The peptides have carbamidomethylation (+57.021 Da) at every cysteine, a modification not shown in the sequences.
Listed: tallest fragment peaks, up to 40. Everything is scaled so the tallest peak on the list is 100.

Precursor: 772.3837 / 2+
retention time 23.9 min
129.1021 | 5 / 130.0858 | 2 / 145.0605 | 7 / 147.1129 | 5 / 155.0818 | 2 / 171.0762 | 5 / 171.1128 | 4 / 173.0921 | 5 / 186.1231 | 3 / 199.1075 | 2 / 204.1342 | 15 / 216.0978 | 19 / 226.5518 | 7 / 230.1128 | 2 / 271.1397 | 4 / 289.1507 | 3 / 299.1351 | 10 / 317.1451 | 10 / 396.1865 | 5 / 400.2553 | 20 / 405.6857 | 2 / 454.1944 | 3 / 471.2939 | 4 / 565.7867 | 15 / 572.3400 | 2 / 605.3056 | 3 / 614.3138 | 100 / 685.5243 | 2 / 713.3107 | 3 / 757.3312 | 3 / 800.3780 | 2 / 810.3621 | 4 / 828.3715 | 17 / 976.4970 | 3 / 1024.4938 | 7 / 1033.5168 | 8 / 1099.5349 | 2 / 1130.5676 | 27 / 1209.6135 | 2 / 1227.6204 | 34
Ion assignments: 147.1129 (y1), 204.1342 (y2), 400.2553 (y4), 471.2939 (y5), 572.3400 (y6), 976.4970 (y10), 1033.5168 (y11), 1130.5676 (y12), 565.7867 (y12^2), 1227.6204 (y13), 614.3138 (y13^2), 145.0605 (b2), 216.0978 (b3), 317.1451 (b4), 129.1021 (y1-H2O), 130.0858 (y1-NH3), 186.1231 (y2-H2O), 1209.6135 (y13-H2O), 605.3056 (y13-H2O^2), 299.1351 (b4-H2O), 396.1865 (b5-H2O), 289.1507 (a4), 155.0818 (internal-PG), 171.1128 (internal-TP-CO), 173.0921 (internal-AT), 199.1075 (internal-TP), 230.1128 (internal-GAT), 454.1944 (internal-PPGSD)
Plausible peptides:
1. SGATPPGSDTTTAPVGK - 99%
Modifications: none | Precursor mass error: +0.2 ppm | Backbone bonds with an ion: 11 of 16 | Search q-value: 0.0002 | Organism: Fervidobacterium pennivorans | Precursor neutral mass: 1542.753 Da | Residues whose order the peaks leave open: S1-G2, S8-T11, P14-V15

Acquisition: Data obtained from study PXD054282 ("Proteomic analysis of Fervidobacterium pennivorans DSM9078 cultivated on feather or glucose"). Origin (species): Fervidobacterium pennivorans DSM 9078. The sample: strain: DSM 9078; genome: CP003260. Proteolytic enzyme: trypsin. MS/MS acquired on Orbitrap Exploris 480.